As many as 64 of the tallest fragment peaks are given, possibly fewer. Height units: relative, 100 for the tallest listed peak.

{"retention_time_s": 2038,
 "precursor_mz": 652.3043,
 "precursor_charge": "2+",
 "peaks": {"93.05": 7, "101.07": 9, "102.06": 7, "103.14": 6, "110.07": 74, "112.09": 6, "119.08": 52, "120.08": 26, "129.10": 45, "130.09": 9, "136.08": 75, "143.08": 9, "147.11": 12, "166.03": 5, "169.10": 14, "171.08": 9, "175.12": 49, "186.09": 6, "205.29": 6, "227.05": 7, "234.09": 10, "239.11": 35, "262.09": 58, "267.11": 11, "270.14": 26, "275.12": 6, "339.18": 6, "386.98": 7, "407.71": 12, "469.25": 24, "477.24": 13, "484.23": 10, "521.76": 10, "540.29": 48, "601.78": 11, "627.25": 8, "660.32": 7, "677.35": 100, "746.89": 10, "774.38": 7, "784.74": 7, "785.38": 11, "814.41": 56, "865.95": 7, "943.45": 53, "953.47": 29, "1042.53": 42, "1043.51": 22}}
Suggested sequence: TC(+57.02)VEHHAFFR, probability 0.99
Calculated mass: 1302.5928 Da
Bonds covered: 8 of 9
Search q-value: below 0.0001
Protein: Protein 4.1 homolog,Cytoskeletal protein 4.1,Band 4.1-like protein 1,Band 4.1-like protein 2,Protein 4.1,Band 4.1-like protein 3 (MEDL_32026, A0A8S3SC82)
Species: Mytilus edulis
Neutral mass: 1302.594 Da
Marked peaks: 102.06: E immonium | 110.07: H immonium | 112.09: R-NH3 immonium | 120.08: F immonium | 175.12: y(1) | 234.09: a(2) | 239.11: int(EH-CO) | 262.09: b(2) | 267.11: int(EH) | 275.12: int(HH) | 339.18: y(5)++ | 407.71: y(6)++ | 469.25: y(3) | 521.76: y(8)++ | 540.29: y(4) | 601.78: y(9)++ | 627.25: b(5) | 660.32: y(5)-NH3 | 677.35: y(5) | 814.41: y(6) | 943.45: y(7) | 1042.53: y(8)

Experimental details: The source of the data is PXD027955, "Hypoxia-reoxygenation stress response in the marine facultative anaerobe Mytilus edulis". Taxonomy: Mytilus edulis. Sample details: material: digestive gland mitochondria; extract: phosphoprotein enrichment; treatment: hypoxia-reoxygenation (10 min anoxia, 15 min reoxygenation). The proteins underwent trypsin digestion. These spectra were measured on Q Exactive.